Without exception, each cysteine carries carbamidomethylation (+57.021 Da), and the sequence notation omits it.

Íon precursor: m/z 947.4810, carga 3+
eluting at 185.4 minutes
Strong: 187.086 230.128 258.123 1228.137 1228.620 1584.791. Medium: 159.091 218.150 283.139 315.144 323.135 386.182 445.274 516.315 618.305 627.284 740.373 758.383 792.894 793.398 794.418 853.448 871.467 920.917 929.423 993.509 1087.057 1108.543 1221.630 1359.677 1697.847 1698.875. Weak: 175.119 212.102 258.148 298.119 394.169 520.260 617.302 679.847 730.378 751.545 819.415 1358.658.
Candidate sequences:
- AWQPGGAGTGFLLPEHLDAQMFAGGIAK, high, 90%
Molecular formula: C130H194N34O36S
Precursor error: +3.4 ppm
Intensity explained: 60%
Bonds covered: 13 of 27
Protein match: NADH-quinone oxidoreductase subunit F (nuoF, Q9I0J7)
Taxon: Pseudomonas aeruginosa
Precursor neutral mass: 2839.421 Da
Fragment annotation: [(159.09, "imm. W"), (212.10, "int. PGG"), (218.15, "y2"), (230.13, "a2"), (258.12, "b2"), (283.14, "int. QPG"), (315.14, "int. WQ"), (386.18, "b3"), (445.27, "y5"), (516.32, "y6"), (679.85, "y13^2+"), (792.89, "y15^2+"), (793.40, "y15^2+ M+1"), (794.42, "y8"), (993.51, "y10"), (1087.06, "y21^2+"), (1108.54, "y11"), (1221.63, "y12"), (1228.14, "y25^2+"), (1584.79, "y15"), (1697.85, "y16")]

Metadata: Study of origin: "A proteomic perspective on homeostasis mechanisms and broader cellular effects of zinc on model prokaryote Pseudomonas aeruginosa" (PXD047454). Taxon: Pseudomonas aeruginosa PAO1. The protein sample was treated with trypsin for digestion. Instrument for these spectra: Q Exactive.